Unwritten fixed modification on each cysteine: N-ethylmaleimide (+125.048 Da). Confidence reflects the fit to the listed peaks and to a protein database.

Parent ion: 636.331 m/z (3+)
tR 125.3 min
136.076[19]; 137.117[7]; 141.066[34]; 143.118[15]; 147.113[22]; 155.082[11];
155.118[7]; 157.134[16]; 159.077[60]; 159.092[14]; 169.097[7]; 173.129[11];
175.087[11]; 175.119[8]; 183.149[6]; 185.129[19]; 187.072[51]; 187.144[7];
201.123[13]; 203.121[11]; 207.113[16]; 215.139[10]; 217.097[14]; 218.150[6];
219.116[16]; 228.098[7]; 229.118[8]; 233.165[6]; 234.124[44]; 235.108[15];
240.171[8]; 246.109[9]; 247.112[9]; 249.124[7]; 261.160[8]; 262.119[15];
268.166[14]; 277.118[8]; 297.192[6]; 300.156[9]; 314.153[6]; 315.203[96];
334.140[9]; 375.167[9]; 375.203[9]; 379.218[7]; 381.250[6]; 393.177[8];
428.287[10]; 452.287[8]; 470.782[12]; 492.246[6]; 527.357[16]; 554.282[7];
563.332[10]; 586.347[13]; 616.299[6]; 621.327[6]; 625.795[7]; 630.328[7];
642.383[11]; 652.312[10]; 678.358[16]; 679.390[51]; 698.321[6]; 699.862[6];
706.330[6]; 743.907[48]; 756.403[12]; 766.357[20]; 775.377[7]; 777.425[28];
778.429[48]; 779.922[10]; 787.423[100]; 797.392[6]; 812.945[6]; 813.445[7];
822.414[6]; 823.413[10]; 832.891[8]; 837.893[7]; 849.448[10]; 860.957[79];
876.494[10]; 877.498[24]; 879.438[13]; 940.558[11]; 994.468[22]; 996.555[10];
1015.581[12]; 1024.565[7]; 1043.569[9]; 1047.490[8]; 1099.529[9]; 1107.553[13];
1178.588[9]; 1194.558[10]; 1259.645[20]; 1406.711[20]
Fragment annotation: 147.11 is y1 | 218.15 is y2 | 315.20 is y3 | 428.29 is y4 | 527.36 is y5 | 642.38 is y6 | 1015.58 is y9 | 586.35 is y10^2 | 679.39 is y11^2 | 743.91 is y12^2 | 787.42 is y13^2 | 860.96 is y14^2 | 187.07 is b2 | 334.14 is b3 | 201.12 is y2-NH3 | 297.19 is y3-H2O | 159.08 is a2 | 630.33 is prec-H2O^3 | 169.10 is int(PA) | 207.11 is int(FS-CO) | 217.10 is int(FS-H2O) | 229.12 is int(ID) | 235.11 is int(FS) | 249.12 is int(EF-CO) | 277.12 is int(EF) | 381.25 is int(VLPA) | 136.08 is imm(Y) | 159.09 is imm(W)
Suggested sequence: GEFSEWRPYIDVLPAK
Certainty: near certain
PTMs: none
Elemental formula: C90H131N21O25
Calculated monoisotopic mass: 1905.9625 Da
Intensity explained: 46%
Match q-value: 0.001
From protein: Actin-histidine N-methyltransferase (Setd3, Q9W3U1)
Species: Drosophila melanogaster
Precursor neutral mass: 1905.971 Da

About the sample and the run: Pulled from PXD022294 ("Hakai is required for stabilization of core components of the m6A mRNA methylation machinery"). The biological material was derived from Drosophila melanogaster. Sample details: strain: S2R+; material: cells; silac mix: Hakai knockdown (heavy) vs lacZ control knockdown (light), forward. Protease used: trypsin. The fragmentation method was HCD, and the measurements were made on Q Exactive Plus.